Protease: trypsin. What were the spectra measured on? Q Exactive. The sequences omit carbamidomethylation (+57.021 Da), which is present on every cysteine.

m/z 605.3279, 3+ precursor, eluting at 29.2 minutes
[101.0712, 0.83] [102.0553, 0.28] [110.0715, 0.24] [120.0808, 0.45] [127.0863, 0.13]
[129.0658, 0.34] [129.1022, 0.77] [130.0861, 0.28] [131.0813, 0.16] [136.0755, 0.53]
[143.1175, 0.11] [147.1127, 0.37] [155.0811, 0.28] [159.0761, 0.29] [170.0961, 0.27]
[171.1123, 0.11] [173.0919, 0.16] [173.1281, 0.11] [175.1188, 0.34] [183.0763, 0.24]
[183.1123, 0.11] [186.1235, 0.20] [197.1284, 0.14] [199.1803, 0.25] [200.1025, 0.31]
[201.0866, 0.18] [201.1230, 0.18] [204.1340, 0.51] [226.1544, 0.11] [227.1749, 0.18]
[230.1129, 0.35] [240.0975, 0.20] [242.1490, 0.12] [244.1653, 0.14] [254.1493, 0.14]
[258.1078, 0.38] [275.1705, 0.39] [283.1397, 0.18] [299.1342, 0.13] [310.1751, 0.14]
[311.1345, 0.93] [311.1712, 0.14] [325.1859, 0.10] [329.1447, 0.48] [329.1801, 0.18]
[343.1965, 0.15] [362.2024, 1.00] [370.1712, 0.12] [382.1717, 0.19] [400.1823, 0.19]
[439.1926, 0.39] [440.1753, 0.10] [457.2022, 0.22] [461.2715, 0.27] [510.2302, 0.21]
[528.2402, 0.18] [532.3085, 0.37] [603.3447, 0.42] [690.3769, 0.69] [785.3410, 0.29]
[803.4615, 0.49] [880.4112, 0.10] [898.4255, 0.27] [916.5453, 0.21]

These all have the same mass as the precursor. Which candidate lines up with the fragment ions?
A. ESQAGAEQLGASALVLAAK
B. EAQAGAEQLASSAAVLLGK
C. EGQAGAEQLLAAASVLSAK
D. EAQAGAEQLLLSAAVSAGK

The answer is D, EAQAGAEQLLLSAAVSAGK.

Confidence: almost certain
Identified fragments:
147.1127,y(1) +K
204.1340,y(2) +G
275.1705,y(3) +A
362.2024,y(4) +S
461.2715,y(5) +V
532.3085,y(6) +A
603.3447,y(7) +A
690.3769,y(8) +S
803.4615,y(9) +L
916.5453,y(10) +L
201.0866,b(2) +EA
329.1447,b(3) +Q
400.1823,b(4) +A
457.2022,b(5) +G
528.2402,b(6) +A
785.3410,b(8) +EQ
898.4255,b(9) +L
129.1022,y(1)-H2O
130.0861,y(1)-NH3
186.1235,y(2)-H2O
183.0763,b(2)-H2O
311.1345,b(3)-H2O
382.1717,b(4)-H2O
439.1926,b(5)-H2O
440.1753,b(5)-NH3
510.2302,b(6)-H2O
880.4112,b(9)-H2O
102.0553,a(1)
173.0919,a(2)
129.0658,int. AG
131.0813,int. SA-CO
143.1175,int. AV-CO
159.0761,int. SA
171.1123,int. AV
173.1281,int. LS-CO
183.1123,int. LS-H2O
199.1803,int. LL-CO
200.1025,int. AQ
201.1230,int. LS
227.1749,int. LL
230.1129,int. SAA
240.0975,int. EQ-H2O
242.1490,int. QL
258.1078,int. EQ
329.1801,int. SAAV
343.1965,int. LSAA
101.0712,Q immonium